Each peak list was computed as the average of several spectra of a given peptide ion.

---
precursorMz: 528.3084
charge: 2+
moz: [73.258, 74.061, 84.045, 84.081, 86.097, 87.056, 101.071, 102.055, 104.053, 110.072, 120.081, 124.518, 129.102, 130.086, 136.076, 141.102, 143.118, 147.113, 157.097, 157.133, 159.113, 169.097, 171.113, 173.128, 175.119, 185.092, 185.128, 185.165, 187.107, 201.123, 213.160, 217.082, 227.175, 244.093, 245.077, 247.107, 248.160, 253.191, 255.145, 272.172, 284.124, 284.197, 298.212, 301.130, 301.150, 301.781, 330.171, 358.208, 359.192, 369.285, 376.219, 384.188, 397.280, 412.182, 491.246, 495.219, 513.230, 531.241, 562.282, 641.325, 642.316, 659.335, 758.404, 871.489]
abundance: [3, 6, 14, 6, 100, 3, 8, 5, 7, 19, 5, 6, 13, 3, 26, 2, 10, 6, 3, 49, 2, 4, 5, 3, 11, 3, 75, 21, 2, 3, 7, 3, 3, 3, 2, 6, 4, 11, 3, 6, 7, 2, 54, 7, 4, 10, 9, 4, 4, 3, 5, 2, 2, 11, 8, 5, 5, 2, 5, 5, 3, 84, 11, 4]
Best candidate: ALLVPADQTK
Posterior probability: 99%
Formula: C47H82N12O15
Calculated monoisotopic mass: 1054.6023 Da
Explained intensity: 75%
Bonds covered: 8 of 9
Protein match: Nitrogen regulatory protein (ptsN, P69829)
Protein's organism: Escherichia coli
Explained peaks: [(74.061, "T immonium"), (84.045, "Q-NH3 immonium"), (84.081, "K-NH3 immonium"), (86.097, "L/I immonium"), (101.071, "Q immonium"), (129.102, "y1-H2O"), (130.086, "y1-NH3"), (141.102, "int(PA-CO)"), (147.113, "y1"), (157.133, "a2"), (169.097, "int(PA)"), (185.128, "b2"), (185.165, "int(LV-CO)"), (213.160, "int(LV)"), (227.175, "int(LL)"), (244.093, "int(DQ)"), (248.160, "y2"), (284.124, "int(PAD)"), (298.212, "b3"), (330.171, "y6(2+)"), (358.208, "y3-H2O"), (359.192, "y3-NH3"), (369.285, "a4"), (376.219, "y3"), (397.280, "b4"), (412.182, "int(PADQ)"), (491.246, "y4"), (513.230, "int(PADQT)"), (562.282, "y5"), (641.325, "y6-H2O"), (659.335, "y6"), (758.404, "y7"), (871.489, "y8")]

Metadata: The sample was taken from Escherichia coli. Ions fragmented via HCD.